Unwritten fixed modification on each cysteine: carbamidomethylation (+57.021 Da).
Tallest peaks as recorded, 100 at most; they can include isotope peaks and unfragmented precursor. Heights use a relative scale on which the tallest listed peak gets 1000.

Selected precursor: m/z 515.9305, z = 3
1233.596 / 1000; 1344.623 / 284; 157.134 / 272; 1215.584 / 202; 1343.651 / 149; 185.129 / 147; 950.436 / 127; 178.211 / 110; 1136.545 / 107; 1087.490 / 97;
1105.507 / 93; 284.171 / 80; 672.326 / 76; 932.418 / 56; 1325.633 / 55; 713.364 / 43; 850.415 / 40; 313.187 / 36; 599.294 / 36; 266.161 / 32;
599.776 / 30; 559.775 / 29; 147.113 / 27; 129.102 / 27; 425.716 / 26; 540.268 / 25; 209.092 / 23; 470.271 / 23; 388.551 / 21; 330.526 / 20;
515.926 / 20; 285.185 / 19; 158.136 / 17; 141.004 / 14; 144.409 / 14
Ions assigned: 147.11: y1; 284.17: y2; 470.27: y4; 713.36: y6; 850.42: y7; 425.72: y7++; 540.27: y9++; 1136.55: y10; 1233.60: y11; 185.13: b2; 313.19: b3; 129.10: y1-H2O; 266.16: y2-H2O; 559.78: y10-H2O++; 1215.58: y11-H2O; 1343.65: y12-H2O; 1344.62: y12-NH3; 672.33: y12-H2O++; 157.13: a2; 158.14: a2 isotope
Leading candidate: ALQPGTQHNESVHK (99%)
Calculated mass: 1544.7696 Da | Share of listed intensity explained: 78% | Residues whose order the peaks leave open: A1-L2, T6-Q7, N9-E10, S11-V12

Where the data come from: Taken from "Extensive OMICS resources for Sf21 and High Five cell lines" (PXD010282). Organisms in this study: Spodoptera frugiperda and Trichoplusia ni. Experimental condition: strain: High Five; material: cells; extract: tryptic peptides, high pH reversed-phase prefractionated; method: MaxQuant Andromeda peak list, HCD FTMS. The digesting enzyme was trypsin. Fragment peaks have been charge-reduced to 1+ wherever their charge could be determined.